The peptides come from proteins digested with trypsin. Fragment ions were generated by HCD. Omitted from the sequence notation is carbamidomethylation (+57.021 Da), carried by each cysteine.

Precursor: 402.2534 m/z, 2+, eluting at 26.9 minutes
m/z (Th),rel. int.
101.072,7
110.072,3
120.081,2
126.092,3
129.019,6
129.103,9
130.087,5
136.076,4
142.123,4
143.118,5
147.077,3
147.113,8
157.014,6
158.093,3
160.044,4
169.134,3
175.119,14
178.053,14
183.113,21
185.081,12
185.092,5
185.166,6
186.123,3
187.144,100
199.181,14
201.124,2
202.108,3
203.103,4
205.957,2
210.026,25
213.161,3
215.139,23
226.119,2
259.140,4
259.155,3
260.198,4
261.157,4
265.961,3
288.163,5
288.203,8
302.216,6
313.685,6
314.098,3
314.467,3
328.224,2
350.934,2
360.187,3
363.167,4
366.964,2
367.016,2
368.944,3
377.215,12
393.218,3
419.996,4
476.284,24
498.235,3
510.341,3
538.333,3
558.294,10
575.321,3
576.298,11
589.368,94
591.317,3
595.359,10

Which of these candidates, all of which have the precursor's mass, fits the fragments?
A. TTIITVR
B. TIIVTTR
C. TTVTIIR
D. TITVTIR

TIIVTTR, labeled B.

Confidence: 85%
Ion assignments:
| m/z | ion |
|---|---|
| 187.14 | a2 |
| 589.37 | y5 |
| 476.28 | y4 |
| 215.14 | b2 |
| 183.11 | int VT-H2O |
| 175.12 | y1 |
| 377.22 | y3 |
| 185.17 | int IV-CO |
| 185.09 | int TT-H2O |
| 259.14 | y2-NH3 |
| 203.10 | int TT |
| 360.19 | y3-NH3 |
| 213.16 | int IV |
| 158.09 | y1-NH3 |
| 201.12 | int VT |
| 328.22 | b3 |